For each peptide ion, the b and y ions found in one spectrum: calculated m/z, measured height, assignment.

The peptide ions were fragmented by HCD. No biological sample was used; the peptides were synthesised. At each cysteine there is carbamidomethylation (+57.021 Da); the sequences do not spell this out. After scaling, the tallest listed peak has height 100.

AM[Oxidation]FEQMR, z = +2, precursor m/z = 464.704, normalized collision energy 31
175.119	23	y1
219.080	13	b2
306.159	5	y2
434.218	15	y3
563.261	23	y4
710.329	100	y5

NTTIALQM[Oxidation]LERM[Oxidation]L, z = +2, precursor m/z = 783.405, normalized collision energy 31
216.098	90	b2
279.137	21	y2
317.146	22	b3
430.230	16	b4
435.238	45	y3
476.733	4	y7(2+)
501.267	25	b5
533.275	2	y8(2+)
564.281	32	y4
568.794	4	y9(2+)
614.351	7	b6
625.336	3	y10(2+)
644.340	12	b11(2+)
675.860	1	y11(2+)
677.365	23	y5
717.858	4	b12(2+)
742.409	5	b7
824.400	37	y6
889.445	18	b8
952.459	62	y7
1002.529	17	b9
1065.543	58	y8
1136.580	100	y9
1249.664	28	y10
1287.673	18	b11
1350.712	16	y11

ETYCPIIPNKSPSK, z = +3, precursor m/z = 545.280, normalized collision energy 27
147.113	4	y1
231.098	3	b2
331.198	4	y3
379.214	23	y7(2+)
418.230	1	y4
435.756	9	y8(2+)
540.824	100	y10(2+)
554.192	1	b4
620.840	35	y11(2+)
660.367	1	y6
702.371	13	y12(2+)
752.895	1	y13(2+)
757.420	43	y7
764.328	3	b6
870.504	6	y8
877.412	1	b7
1080.641	8	y10

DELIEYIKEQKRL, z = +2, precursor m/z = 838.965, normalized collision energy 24
245.077	44	b2
288.203	22	y2
358.161	100	b3
416.298	13	y3
471.245	41	b4
539.324	18	y8(2+)
544.357	32	y4
600.288	25	b5
603.846	36	y9(2+)
660.388	55	y10(2+)
673.399	50	y5
716.930	72	y11(2+)
763.351	37	b6
773.417	58	b12(2+)
781.451	73	y12(2+)
801.494	63	y6
876.435	14	b7
914.578	40	y7
1077.641	54	y8
1133.573	13	b9
1206.684	51	y9
1261.631	8	b10
1319.768	11	y10

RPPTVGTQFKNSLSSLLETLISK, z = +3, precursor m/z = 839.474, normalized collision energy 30
147.113	17	y1
234.145	34	y2
254.161	5	b2
276.169	10	b5(2+)
347.229	14	y3
452.262	5	b4
460.313	7	y4
492.767	7	b9(2+)
551.330	10	b5
556.814	8	b10(2+)
561.361	13	y5
613.836	21	b11(2+)
657.352	24	b12(2+)
690.403	11	y6
709.399	9	b7
713.894	15	b13(2+)
757.410	7	b14(2+)
766.948	7	y14(2+)
803.487	15	y7
837.458	38	b8
840.483	100	y15(2+)
857.468	21	b16(2+)
914.010	9	b17(2+)
916.571	8	y8
978.531	8	b18(2+)
984.526	37	b9
1003.603	17	y9
1029.055	8	b19(2+)
1085.597	9	b20(2+)
1090.635	41	y10
1112.621	12	b10
1142.139	5	b21(2+)
1203.719	12	y11
1290.751	14	y12
1404.794	21	y13